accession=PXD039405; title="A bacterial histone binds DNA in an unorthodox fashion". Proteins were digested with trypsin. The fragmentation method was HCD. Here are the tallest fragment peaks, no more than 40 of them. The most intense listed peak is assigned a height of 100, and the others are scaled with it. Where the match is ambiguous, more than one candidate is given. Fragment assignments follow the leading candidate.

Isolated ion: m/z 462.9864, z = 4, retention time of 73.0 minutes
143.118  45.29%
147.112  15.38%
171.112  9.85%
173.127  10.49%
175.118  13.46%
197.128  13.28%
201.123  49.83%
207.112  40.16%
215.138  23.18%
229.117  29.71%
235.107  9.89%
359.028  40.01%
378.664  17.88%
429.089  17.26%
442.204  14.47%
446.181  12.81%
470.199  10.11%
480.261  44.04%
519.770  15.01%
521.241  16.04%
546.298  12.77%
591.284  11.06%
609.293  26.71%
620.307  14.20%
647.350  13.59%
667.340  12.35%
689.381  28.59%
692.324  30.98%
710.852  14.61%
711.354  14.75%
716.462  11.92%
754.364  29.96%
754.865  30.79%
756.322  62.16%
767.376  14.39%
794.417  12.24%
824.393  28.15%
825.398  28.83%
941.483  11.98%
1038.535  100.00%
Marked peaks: {"175.118": "y1 +R", "546.298": "y4 +GK(cm)Q", "647.350": "y5 +T", "794.417": "y6 +F", "941.483": "y7 +F", "1038.535": "y8 +P", "519.770": "y8++", "667.340": "y11++ +ASH", "710.852": "y12++ +S", "754.364": "y13++ +S", "229.117": "b2 +VE", "201.123": "a2", "711.354": "y12++ isotope", "754.865": "y13++ isotope"}
Proposed peptide: VEISSASHPFFTGK(cm)QR (favoured)